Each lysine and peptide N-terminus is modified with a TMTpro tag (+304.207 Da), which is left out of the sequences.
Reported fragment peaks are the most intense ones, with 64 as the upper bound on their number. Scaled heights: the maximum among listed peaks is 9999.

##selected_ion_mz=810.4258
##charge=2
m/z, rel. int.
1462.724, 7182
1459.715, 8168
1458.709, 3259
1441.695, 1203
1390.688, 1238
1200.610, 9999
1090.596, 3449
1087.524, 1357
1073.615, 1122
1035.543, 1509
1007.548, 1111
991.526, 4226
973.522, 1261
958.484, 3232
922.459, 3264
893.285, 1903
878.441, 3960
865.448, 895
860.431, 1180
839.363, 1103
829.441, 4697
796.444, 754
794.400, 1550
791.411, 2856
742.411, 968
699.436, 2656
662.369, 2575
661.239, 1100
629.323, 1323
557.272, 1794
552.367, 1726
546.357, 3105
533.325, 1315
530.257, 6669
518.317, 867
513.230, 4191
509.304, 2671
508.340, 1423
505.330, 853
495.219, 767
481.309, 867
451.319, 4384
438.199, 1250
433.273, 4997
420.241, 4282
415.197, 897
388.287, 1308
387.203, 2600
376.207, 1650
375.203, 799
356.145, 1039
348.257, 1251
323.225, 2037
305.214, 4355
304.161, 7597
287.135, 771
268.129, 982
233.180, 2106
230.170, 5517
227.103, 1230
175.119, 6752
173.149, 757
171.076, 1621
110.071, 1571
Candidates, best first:
- DLEESLVPEER - firm, 99%
Calculated mass: 1618.8375 Da; Matched intensity: 49%; Cleavages seen: 9 of 10; Precursor neutral mass: 1618.837 Da; Residues the ladder does not order: P8-E9
Matched peaks: y1 at 175.119; y2 at 304.161; y4 at 530.257; y5 at 629.323; y6 at 742.411; y7 at 829.441; y8 at 958.484; y9 at 1087.524; y10 at 1200.610; b1 at 420.241; b2 at 533.325; b3 at 662.369; b4 at 791.411; b5 at 878.441; b6 at 991.526; b7 at 1090.596; y2-NH3 at 287.135; y3-H2O at 415.197; y4-NH3 at 513.230; b5-H2O at 860.431; b6-H2O at 973.522; a2 at 505.330; internal PE at 227.103; internal PEE at 356.145; cleaved tag at 305.214

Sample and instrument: The sample was sourced from Mus musculus. Experimental condition: strain: C57BL/6J; genotype: wild type; mixed in run: ages 6, 15, 24 and 30 months. Enzyme used for proteolysis: trypsin. Data acquired on Orbitrap Fusion Lumos.